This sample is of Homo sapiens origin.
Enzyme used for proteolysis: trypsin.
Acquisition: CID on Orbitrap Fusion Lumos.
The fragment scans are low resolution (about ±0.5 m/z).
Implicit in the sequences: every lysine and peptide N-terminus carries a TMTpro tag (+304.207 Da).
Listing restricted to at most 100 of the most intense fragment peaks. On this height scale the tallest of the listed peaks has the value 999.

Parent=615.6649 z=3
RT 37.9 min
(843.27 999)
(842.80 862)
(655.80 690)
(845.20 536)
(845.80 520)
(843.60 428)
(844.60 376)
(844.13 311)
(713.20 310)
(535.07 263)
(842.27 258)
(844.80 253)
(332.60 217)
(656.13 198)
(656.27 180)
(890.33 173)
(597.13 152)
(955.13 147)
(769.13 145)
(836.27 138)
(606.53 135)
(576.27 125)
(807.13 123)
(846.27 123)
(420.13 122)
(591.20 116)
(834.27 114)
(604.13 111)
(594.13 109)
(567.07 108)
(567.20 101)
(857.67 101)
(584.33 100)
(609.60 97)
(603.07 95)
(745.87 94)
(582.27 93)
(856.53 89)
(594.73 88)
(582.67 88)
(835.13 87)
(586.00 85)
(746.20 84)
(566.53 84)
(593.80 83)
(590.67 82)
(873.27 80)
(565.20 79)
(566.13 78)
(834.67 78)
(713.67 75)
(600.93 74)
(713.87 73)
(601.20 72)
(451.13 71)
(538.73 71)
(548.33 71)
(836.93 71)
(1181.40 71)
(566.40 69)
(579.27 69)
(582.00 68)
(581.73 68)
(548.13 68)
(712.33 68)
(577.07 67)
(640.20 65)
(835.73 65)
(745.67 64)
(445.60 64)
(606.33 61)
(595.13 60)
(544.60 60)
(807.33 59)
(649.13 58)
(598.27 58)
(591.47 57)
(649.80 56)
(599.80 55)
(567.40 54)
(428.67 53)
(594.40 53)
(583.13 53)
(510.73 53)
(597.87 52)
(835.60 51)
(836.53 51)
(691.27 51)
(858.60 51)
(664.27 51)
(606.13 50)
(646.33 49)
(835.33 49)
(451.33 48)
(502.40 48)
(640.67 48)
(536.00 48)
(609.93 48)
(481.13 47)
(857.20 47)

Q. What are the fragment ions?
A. 664.27 -> y3 +GKR; 332.60 -> y3++; 890.33 -> y5 +PE; 445.60 -> y5++; 538.73 -> y6++ +W; 655.80 -> y8++ +AY; 713.20 -> y9++ +D; 420.13 -> b1 +D; 535.07 -> b2 +D; 606.13 -> b3 +A; 769.13 -> b4 +Y; 955.13 -> b5 +W; 1181.40 -> b7 +PE; 591.20 -> b7++; 836.27 -> b9++ +GK; 582.27 -> b7-H2O++; 609.60 -> precursor-H2O+++; 536.00 -> b2 13C

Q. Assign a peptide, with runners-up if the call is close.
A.
1. DDAYWPEGKR, fairly confident

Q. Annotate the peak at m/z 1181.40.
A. Peak at m/z 1181.40, assigned b7: the first 7 residues (DDAYWPE), charge 1+.

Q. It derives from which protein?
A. Scaffold attachment factor B2 (SAFB2, Q14151), residues 738 to 747.

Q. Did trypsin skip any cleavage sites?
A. 1, on the C-terminal side of K9.

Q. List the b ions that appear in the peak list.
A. b1, b2, b3, b4, b5, b7 and b9.